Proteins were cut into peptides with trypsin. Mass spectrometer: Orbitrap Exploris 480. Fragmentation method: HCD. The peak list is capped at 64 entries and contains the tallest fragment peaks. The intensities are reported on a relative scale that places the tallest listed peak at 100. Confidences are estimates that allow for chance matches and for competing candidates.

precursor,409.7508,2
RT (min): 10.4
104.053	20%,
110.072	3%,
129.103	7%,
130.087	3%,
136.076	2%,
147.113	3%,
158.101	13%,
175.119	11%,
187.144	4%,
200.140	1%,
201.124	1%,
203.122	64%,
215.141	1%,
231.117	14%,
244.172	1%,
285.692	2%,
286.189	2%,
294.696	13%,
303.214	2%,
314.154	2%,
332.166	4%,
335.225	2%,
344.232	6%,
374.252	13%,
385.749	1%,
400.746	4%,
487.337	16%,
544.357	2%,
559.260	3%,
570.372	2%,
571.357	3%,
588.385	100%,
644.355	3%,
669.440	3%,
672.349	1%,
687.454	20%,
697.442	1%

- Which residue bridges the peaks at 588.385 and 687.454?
  Delta = 99.069; match: valine (V) (residue mass 99.068).

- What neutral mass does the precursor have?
  817.487 Da, obtained as 2 × (m/z − 1.00728).

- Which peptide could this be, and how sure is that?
  MVTLAKR
Est. probability: 99%

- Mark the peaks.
  y1 at 175.119; y2 at 303.214; y3 at 374.252; y4 at 487.337; y4^2 at 244.172; y5 at 588.385; y5^2 at 294.696; y6 at 687.454; y6^2 at 344.232; b2 at 231.117; b3 at 332.166; y2-NH3 at 286.189; y5-H2O at 570.372; y5-NH3 at 571.357; y5-H2O^2 at 285.692; y6-H2O at 669.440; y6-H2O^2 at 335.225; b3-H2O at 314.154; a2 at 203.122; precursor-H2O^2 at 400.746; internal TL-CO at 187.144; internal AK at 200.140; internal VT at 201.124; internal TL at 215.141; imm(M) at 104.053

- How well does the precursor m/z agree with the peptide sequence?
  The expected m/z is 409.7495, making the error +3.2 ppm.

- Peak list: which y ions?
  y1, y2, y3, y4, y5 and y6.

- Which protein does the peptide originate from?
  Large ribosomal subunit protein bL17 (rplQ, A0A6N7ILU0, Desulfofundulus thermobenzoicus), residues 47 to 53; it is shared, with other genes numbering 1.

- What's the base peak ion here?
  The signal at m/z 588.385 is annotated y5: the last 5 residues (TLAKR), charge 1+.